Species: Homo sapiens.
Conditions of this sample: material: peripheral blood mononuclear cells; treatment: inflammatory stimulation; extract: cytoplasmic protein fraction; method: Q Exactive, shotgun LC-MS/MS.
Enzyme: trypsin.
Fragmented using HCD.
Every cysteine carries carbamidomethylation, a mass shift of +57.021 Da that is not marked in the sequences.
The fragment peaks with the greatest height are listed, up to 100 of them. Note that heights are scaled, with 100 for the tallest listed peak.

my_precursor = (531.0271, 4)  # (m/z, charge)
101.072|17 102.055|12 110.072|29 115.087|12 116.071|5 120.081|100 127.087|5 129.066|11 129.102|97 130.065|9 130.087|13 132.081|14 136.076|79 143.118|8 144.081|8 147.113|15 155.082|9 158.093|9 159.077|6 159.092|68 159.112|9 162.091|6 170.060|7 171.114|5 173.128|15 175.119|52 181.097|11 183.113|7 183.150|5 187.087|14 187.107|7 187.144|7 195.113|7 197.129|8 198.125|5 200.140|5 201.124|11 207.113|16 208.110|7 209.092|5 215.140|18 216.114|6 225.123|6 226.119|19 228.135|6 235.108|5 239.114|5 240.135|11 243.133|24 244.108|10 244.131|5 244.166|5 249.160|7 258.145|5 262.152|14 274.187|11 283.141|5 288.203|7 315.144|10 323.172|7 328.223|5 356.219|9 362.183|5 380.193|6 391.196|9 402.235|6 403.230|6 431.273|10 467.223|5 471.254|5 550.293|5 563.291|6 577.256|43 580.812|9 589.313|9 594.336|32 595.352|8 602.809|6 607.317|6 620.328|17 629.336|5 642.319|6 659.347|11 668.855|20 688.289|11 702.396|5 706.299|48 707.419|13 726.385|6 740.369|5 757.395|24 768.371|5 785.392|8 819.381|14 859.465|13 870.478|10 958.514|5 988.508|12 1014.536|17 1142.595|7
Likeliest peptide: AGWLDKNPPQGSYIYQKR
Est. probability: 0.99
Not ruled out: nothing close
Precursor mass error: -0.5 ppm; Explained intensity: 33%; Species: Homo sapiens; Observed mass: 2120.079 Da; Order not fixed by the main ion series: A1-G2, L4-N7, G11-S12, Q16-K17
Explained peaks: 101.07: a(2), 129.07: b(2), 136.08: imm. Y, 158.09: y(1)-NH3, 159.09: imm. W, 175.12: y(1), 283.14: int. PQG, 315.14: b(3), 323.17: int. PPQ, 380.19: int. PPQG, 431.27: y(3), 467.22: int. PPQGS, 471.25: int. LDKN, 563.29: y(9)-NH3++, 594.34: y(4), 620.33: y(10)++, 668.86: y(11)++, 707.42: y(5), 757.40: a(7), 768.37: b(7)-NH3, 785.39: b(7), 870.48: y(6), 988.51: y(16)-NH3++, 1014.54: y(8), 1142.60: y(9)